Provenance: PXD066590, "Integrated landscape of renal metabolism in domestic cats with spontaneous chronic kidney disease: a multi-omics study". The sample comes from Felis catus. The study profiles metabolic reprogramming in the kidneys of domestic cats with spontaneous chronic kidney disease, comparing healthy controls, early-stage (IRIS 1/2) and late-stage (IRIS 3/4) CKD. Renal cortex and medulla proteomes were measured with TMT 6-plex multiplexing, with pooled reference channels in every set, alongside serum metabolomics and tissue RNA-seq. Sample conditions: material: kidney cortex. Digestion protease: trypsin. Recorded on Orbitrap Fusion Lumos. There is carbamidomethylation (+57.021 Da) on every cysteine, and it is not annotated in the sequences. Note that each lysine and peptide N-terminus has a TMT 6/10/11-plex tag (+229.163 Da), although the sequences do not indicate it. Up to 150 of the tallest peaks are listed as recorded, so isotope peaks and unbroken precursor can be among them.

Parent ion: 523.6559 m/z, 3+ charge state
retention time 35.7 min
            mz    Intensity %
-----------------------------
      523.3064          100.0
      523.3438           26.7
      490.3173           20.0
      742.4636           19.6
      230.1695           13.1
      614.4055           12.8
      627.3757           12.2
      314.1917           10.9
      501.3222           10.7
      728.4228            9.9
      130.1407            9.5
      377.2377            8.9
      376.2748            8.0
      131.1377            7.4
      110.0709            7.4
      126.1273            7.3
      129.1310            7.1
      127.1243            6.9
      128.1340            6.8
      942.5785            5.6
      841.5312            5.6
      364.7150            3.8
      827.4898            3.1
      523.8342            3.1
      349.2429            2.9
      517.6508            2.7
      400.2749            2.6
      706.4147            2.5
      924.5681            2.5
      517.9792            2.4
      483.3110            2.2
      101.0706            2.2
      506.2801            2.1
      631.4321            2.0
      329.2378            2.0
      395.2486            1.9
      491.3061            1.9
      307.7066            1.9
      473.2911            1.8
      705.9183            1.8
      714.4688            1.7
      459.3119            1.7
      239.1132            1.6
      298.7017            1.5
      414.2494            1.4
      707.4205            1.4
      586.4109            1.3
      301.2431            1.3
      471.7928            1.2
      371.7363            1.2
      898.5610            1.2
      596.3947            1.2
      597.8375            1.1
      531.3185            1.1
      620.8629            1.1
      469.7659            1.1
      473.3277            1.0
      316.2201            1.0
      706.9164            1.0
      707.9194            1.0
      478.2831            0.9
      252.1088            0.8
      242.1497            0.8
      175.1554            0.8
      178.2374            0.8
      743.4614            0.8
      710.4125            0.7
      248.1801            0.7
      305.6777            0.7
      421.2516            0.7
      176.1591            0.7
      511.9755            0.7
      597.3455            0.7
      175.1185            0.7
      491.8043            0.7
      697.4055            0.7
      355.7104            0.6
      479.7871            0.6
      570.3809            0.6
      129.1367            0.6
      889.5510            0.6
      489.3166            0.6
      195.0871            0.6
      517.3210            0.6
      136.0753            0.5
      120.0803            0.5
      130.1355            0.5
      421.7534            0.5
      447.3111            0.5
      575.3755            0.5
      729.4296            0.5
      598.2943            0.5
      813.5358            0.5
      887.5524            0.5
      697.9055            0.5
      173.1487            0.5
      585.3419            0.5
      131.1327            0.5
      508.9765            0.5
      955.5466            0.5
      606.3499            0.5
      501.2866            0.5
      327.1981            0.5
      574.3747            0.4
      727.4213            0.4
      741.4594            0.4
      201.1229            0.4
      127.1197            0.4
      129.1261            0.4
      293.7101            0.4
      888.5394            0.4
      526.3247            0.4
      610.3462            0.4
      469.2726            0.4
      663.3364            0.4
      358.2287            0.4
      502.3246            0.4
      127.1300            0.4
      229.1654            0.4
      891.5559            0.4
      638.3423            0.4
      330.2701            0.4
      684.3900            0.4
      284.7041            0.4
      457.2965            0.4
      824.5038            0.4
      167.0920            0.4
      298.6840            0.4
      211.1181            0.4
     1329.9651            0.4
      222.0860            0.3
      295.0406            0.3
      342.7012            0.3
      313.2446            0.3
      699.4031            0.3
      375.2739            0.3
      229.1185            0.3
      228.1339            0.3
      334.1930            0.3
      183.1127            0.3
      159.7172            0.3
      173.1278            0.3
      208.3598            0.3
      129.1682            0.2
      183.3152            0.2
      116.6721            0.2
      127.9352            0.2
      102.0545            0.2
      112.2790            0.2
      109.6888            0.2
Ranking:
* VATLQVTHNK (0.99)
Calculated monoisotopic mass: 1567.9452 Da | Explained intensity: 54% | Protein: Optineurin (OPTN, A0ABI7XJT6) | Location: 380-389 | Taxon: Felis catus
Peak labels:
101.0706  immonium Q
110.0709  immonium H
126.1273  reporter ion
127.1197  reporter ion
127.1243  reporter ion
127.1300  reporter ion
128.1340  reporter ion
129.1261  reporter ion
129.1310  reporter ion
129.1367  reporter ion
130.1355  reporter ion
130.1407  reporter ion
131.1327  reporter ion
131.1377  reporter ion
173.1278  int VT-28
183.1127  int VT-18
201.1229  int VT
211.1181  int TH-28
228.1339  int QV
230.1695  intact tag
239.1132  int TH
242.1497  int LQ
252.1088  int HN
301.2431  a1
305.6777  y3-17^2
314.1917  y3^2
329.2378  b1
355.7104  y4-18^2
364.7150  y4^2
376.2748  y1
400.2749  b2
414.2494  y5^2
469.2726  y6-18^2
469.7659  y6-17^2
473.2911  y2-17
473.3277  a3
478.2831  y6^2
483.3110  b3-18
490.3173  y2
501.3222  b3
502.3246  b3 M+1
517.6508  parent-18^3
531.3185  b8-18^2
585.3419  y8^2
586.4109  a4
596.3947  b4-18
597.3455  b9^2
610.3462  y3-17
614.4055  b4
620.8629  y9^2
627.3757  y3
710.4125  y4-18
714.4688  a5
728.4228  y4
729.4296  y4 M+1
742.4636  b5
743.4614  b5 M+1
813.5358  a6
824.5038  b6-17
827.4898  y5
841.5312  b6
924.5681  b7-18
942.5785  b7
955.5466  y6